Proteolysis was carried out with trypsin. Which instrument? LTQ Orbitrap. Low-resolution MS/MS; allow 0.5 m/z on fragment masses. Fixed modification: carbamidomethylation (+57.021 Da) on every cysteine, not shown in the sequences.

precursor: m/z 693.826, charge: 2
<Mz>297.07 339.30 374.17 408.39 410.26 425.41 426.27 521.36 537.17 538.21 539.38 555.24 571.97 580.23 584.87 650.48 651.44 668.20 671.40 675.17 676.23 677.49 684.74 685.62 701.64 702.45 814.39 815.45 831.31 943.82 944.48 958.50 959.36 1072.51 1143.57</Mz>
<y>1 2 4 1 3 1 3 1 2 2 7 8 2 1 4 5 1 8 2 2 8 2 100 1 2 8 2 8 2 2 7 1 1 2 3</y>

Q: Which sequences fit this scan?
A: QDAQELYEAGEK[Label:13C(6)]
Assignment confidence: firm
Competing matches: n/a

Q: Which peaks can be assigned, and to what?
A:
mz,ion
684.74,precursor-18^2
815.45,y_7
555.24,b_5-17
668.20,b_6-17
702.45,y_6
944.48,y_8
539.38,y_5
410.26,y_4
1143.57,y_10
426.27,b_4-17
831.31,b_7-17
1072.51,y_9

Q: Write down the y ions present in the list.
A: y4, y5, y6, y7, y8, y9 and y10.